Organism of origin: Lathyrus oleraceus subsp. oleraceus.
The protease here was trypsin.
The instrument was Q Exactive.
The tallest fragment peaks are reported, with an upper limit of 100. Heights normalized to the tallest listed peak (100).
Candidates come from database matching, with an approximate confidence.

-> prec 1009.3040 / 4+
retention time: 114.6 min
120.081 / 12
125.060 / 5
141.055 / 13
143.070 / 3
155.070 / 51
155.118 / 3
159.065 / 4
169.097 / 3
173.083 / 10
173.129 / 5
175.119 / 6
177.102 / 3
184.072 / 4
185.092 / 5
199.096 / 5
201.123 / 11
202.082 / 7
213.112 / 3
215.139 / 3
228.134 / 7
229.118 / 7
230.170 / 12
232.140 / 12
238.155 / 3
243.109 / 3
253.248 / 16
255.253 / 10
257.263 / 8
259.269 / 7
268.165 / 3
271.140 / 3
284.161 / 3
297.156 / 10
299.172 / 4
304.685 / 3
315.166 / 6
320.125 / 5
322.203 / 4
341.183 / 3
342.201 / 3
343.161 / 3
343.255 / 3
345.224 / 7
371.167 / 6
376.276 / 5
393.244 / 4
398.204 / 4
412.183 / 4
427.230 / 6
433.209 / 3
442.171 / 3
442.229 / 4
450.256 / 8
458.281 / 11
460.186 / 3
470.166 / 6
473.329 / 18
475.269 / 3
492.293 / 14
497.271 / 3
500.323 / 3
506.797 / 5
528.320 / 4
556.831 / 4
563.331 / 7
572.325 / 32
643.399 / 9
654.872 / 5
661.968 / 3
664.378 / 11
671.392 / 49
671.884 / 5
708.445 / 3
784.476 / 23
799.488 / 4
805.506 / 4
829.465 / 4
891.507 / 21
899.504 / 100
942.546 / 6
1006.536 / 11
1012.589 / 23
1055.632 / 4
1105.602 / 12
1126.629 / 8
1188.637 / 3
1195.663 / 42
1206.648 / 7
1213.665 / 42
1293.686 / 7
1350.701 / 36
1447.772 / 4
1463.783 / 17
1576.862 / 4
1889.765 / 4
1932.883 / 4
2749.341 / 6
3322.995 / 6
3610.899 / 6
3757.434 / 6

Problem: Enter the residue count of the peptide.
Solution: Length: 36 residues.

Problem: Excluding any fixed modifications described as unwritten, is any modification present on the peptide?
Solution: Yes, namely a TMT 6/10/11-plex tag on the N-terminus and succinylation on K1.

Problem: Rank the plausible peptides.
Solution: (tmt)-K(succ)NVLDINSLTTVGGVIGQGFDILGSTVDNLTAFLGR [90%]

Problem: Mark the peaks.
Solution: F immonium at 120.08, internal SL-CO at 173.13, y1+ at 175.12, internal NS-H2O at 184.07, internal SL at 201.12, internal NS at 202.08, internal LT at 215.14, internal IN at 228.13, internal LD at 229.12, whole tag at 230.17, y2+ at 232.14, internal GQG at 243.11, internal INS-H2O at 297.16, internal IGQ at 299.17, internal INS at 315.17, internal GFD at 320.13, internal LDI at 342.20, internal DIN at 343.16, y3+ at 345.22, internal GFDI at 433.21, internal NVLD at 442.23, b5++ at 450.26, b1+ at 458.28, y4-NH3+ at 475.27, y4+ at 492.29, b6++ at 506.80, y5+ at 563.33, b2+ at 572.33, a3+ at 643.40, b9-H2O++ at 654.87, y6+ at 664.38, b3+ at 671.39, b4+ at 784.48, y8+ at 891.51, b5+ at 899.50, y9+ at 1006.54, b6+ at 1012.59, y10+ at 1105.60, b7+ at 1126.63, y11-H2O+ at 1188.64, b8-H2O+ at 1195.66, y11+ at 1206.65, b8+ at 1213.67, y12+ at 1293.69, y13+ at 1350.70, y14+ at 1463.78, y15+ at 1576.86